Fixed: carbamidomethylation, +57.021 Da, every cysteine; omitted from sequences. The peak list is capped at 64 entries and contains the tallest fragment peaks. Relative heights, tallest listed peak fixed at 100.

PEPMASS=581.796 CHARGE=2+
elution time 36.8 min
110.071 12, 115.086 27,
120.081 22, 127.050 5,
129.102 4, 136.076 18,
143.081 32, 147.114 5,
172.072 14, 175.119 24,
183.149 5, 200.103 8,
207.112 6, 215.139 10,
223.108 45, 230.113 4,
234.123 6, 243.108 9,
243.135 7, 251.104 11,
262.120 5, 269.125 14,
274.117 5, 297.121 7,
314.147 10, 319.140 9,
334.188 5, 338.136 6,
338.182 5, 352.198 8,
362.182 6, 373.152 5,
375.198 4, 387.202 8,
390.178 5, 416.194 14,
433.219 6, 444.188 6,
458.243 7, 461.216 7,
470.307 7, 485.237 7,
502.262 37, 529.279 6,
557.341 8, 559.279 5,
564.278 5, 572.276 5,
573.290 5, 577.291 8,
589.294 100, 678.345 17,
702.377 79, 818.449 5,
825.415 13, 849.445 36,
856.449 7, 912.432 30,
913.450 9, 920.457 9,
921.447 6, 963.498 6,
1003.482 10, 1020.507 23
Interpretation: AAGNFISPTER (0.99)
Modifications: none; Formula: C50H79N15O17; Calculated mass: 1161.5778 Da; Explained intensity: 60%; Bonds covered: 7 of 10; Organism: Homo sapiens; Order taken from the database: P8-E10
Labelled peaks:
589.294: y5
702.377: y6
502.262: y4
849.445: y7
143.081: b2
115.086: a2
175.119: y1
1020.507: y9
120.081: immonium F
172.072: int(GN)
314.147: b4
1003.482: y9-NH3
243.108: int(AGN)
319.140: int(GNF)
200.103: b3
387.202: y3-H2O
461.216: b5
485.237: y4-NH3
297.121: b4-NH3
433.219: a5
444.188: b5-NH3
234.123: int(NF-CO)
963.498: y8
390.178: int(AGNF)
573.290: precursor-NH3++
572.276: y5-NH3
262.120: int(NF)

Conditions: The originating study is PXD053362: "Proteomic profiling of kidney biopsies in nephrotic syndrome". The sample originates from Homo sapiens. Sample details: material: laser-microdissected kidney biopsy tissue (FFPE); clinical group: idiopathic nephrotic syndrome. The proteins underwent trypsin digestion. MS/MS on Orbitrap Exploris 480, fragmentation by HCD.